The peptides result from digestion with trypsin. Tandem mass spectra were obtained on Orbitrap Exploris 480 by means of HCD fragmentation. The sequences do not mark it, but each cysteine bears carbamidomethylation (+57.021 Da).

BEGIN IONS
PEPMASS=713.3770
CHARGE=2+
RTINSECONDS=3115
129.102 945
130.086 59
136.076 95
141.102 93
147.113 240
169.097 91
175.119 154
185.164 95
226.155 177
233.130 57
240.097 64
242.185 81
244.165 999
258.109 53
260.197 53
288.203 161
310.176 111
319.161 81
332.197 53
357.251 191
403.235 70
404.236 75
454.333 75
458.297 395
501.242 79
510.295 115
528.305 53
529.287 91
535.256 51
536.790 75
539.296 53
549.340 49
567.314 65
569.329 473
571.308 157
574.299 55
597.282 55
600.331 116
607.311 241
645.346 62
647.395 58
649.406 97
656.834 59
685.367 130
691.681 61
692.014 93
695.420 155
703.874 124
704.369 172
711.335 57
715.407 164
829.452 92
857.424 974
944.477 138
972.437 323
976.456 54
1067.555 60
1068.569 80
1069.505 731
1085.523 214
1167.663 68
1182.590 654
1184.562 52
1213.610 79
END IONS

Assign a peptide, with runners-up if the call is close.
INNFRPDPDLPK 99%

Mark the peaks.
y1-H2O	129.102
y1-NH3	130.086
y1	147.113
y2-H2O	226.155
y2	244.165
y3	357.251
b9(2+)	535.256
y5	569.329
b5	645.346
y11(2+)	656.834
parent-H2O(2+)	704.369
b7	857.424
y9-NH3	1067.555
b9	1069.505
b10	1182.590

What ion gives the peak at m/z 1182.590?
The ion observed at m/z 1182.590 is b10. It represents the first 10 residues (INNFRPDPDL), charge 1+.

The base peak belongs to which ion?
You are looking at y2 at m/z 244.165, which corresponds to the last 2 residues (PK), charge 1+.

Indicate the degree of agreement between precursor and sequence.
Referenced to the computed m/z of 713.3779, the error is -1.2 ppm.

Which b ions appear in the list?
b5, b7, b9 and b10.